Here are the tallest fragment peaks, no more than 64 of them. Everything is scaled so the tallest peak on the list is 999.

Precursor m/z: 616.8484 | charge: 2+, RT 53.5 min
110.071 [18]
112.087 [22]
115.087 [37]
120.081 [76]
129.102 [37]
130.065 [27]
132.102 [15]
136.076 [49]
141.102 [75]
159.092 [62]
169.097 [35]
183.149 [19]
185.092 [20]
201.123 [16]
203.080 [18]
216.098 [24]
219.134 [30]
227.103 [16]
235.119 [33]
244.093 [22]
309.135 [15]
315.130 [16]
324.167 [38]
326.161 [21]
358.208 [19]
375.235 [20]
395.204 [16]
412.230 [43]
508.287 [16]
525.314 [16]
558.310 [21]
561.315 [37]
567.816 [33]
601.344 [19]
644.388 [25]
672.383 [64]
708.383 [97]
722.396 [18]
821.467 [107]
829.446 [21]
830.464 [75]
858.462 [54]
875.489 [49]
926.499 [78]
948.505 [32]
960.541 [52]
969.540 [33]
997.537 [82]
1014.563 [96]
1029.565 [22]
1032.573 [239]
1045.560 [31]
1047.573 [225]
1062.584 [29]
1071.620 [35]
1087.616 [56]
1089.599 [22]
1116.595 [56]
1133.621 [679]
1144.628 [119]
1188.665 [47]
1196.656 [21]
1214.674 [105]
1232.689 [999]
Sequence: APSRIFWRTV
Match confidence: 0.99
Not ruled out: none close
PTMs: none; Chemical formula: C58H89N17O13; Explained intensity: 55%; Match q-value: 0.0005; Protein: Large ribosomal subunit protein uL13 (RPL13A, P40429); Organism: Homo sapiens; Precursor neutral mass: 1231.682 Da
Identified fragments: imm(R-NH3) 112.087 | imm(F) 120.081 | a_2 141.102 | imm(W) 159.092 | b_2 169.097 | y_2-H2O 201.123 | y_2 219.134 | y_3-NH3 358.208 | y_3 375.235 | b_4-NH3 395.204 | b_4 412.230 | b_5-NH3 508.287 | b_5 525.314 | b_9 2+ 558.310 | y_4 561.315 | internal PSRIF 601.344 | a_6 644.388 | b_6 672.383 | y_5 708.383 | y_6 821.467 | a_7 830.464 | b_7 858.462 | y_7-NH3 960.541 | b_8-NH3 997.537 | b_8 1014.563 | y_8-NH3 1047.573 | y_9-NH3 1144.628 | parent 1232.689

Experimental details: The sample under study is from Homo sapiens. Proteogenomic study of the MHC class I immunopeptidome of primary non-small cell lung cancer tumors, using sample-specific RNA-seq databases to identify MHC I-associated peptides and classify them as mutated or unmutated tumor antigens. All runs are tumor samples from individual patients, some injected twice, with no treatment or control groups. The sample: material: lung tumor tissue; clinical group: non-small cell lung carcinoma; extract: MHC class I immunoprecipitation (W6/32), eluted peptides. The peptides went into the measurement without being digested by a protease. For these measurements the instrument was orbitrap.